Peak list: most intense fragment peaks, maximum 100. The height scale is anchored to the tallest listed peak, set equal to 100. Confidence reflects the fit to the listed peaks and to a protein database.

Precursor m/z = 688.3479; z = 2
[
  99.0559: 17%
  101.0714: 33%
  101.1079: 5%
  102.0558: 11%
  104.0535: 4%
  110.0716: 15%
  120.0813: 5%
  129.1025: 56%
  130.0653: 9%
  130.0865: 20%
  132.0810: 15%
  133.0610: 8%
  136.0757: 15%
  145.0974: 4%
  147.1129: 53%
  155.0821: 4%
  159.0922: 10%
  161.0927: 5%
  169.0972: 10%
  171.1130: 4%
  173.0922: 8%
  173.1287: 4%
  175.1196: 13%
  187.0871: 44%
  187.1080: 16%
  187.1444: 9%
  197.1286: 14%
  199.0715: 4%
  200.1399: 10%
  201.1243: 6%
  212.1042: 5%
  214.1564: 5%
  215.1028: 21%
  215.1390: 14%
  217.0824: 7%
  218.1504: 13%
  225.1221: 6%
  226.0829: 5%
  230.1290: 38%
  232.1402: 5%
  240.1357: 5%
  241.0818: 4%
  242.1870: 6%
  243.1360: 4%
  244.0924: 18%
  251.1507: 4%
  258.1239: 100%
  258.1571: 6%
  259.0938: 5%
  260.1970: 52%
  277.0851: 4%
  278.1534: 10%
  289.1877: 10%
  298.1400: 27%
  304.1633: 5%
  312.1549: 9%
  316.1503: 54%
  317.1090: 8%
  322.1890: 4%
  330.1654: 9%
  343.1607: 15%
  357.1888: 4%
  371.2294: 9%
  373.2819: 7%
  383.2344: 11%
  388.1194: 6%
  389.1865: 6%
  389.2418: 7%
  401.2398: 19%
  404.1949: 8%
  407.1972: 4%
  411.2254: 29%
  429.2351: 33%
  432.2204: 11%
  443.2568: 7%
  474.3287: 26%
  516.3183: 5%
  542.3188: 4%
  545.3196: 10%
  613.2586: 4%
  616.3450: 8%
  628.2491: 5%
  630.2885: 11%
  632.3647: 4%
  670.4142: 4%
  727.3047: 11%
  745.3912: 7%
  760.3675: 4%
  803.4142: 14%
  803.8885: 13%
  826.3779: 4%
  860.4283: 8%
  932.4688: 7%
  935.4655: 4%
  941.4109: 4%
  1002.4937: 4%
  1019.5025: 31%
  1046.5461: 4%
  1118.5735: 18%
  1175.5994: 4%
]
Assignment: AWVSENGSGVELK
Match confidence: very strong, 99%
Not ruled out: -
Mass error: +2.4 ppm
Share of listed intensity explained: 43%
Bonds covered: 9 of 12
Stretches of unproven order: A1-W2, N6-G7, G9-V10
Annotated peaks:
y1 147.1129
y2 260.1970
y3 389.2418
y5 545.3196
y6 632.3647
y8 803.4142
y9 932.4688
y10 1019.5025
y11 1118.5735
b2 258.1239
b3 357.1888
y1-H2O 129.1025
y1-NH3 130.0865
y2-H2O 242.1870
y3-H2O 371.2294
y10-NH3 1002.4937
b7-NH3 727.3047
a2 230.1290
int(VSE-H2O) 298.1400
int(VSE) 316.1503
Imm-K 101.1079
Imm-E 102.0558
Imm-W 159.0922

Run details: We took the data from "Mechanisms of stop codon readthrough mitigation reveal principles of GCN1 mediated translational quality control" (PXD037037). The study's record names Caenorhabditis elegans and Homo sapiens. The peptides come from proteins digested with trypsin. Fragment spectra were generated by HCD and measured on Q Exactive HF.